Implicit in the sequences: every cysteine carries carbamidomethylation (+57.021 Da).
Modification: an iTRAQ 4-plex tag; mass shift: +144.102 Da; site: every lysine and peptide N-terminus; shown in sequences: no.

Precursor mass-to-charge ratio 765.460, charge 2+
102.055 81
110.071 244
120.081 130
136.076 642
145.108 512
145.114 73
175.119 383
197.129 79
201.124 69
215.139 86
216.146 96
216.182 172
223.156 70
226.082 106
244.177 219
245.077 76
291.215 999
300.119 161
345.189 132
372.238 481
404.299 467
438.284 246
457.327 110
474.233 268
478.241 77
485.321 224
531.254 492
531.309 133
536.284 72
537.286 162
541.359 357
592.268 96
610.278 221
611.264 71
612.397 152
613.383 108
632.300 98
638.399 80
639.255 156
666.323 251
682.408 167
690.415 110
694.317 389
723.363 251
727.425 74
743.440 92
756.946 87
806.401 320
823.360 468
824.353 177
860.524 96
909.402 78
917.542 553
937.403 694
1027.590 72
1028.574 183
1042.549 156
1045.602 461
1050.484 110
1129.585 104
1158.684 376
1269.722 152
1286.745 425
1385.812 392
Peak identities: 175.119 y1, 690.415 y6, 860.524 y8, 917.542 y9, 1045.602 y10, 1158.684 y11, 1286.745 y12, 244.177 b1, 372.238 b2, 485.321 b3, 613.383 b4, 727.425 b6, 1027.590 y10-H2O, 1269.722 y12-NH3, 216.182 a1, 457.327 a3, 756.946 precursor-NH3^2+, 145.108 whole tag
Likeliest peptide: VQLQGGITSITLR
Estimated confidence: almost certain
Also possible: nothing close
Chemical formula: C64[13C]3H120N19[15N]O20; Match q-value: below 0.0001; From protein: Cilia- and flagella-associated protein 52 (Cfap52, Q5F201)

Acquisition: In terms of species, the sample is from Mus musculus. Experimental condition: material: sperm; itraq mix: Cmtm4 knockout and wild type. Enzyme used for proteolysis: trypsin. Instrument = Q Exactive.